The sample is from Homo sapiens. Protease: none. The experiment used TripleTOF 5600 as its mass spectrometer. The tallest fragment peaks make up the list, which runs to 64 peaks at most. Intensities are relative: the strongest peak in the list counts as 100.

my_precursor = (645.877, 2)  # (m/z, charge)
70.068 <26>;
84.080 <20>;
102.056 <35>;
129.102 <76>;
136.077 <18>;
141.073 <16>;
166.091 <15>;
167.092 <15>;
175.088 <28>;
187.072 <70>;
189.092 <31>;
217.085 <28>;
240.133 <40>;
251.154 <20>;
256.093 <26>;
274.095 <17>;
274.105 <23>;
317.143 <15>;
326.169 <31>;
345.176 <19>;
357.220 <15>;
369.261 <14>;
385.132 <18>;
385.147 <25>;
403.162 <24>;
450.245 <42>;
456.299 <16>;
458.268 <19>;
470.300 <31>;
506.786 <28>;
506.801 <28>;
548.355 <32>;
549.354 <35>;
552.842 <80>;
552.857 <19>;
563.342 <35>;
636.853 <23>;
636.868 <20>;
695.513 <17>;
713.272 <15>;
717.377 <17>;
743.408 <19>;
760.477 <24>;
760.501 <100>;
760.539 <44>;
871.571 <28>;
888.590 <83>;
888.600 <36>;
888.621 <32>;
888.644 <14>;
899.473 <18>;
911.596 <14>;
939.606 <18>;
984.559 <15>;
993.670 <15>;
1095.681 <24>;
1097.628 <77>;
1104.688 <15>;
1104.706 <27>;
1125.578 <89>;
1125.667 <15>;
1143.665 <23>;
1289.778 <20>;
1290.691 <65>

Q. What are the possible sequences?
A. GESEKLVRLLF - 99%

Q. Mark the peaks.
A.
  84.080 imm K-NH3
  102.056 imm E
  187.072 b2
  256.093 b3-H2O
  274.105 b3
  345.176 int SEK
  369.261 int LVR
  385.132 b4-H2O
  450.245 b8++
  470.300 int EKLV
  506.786 b9++
  548.355 y4
  552.842 y9++
  563.342 b10++
  636.868 parent-H2O++
  743.408 b7
  760.501 y6
  871.571 y7-NH3
  888.600 y7
  1104.688 y9
  1125.667 b10

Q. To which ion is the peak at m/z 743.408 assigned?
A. m/z 743.408 represents b7, namely the first 7 residues (GESEKLV), charge 1+.

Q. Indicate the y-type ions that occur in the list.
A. y4, y6, y7 and y9.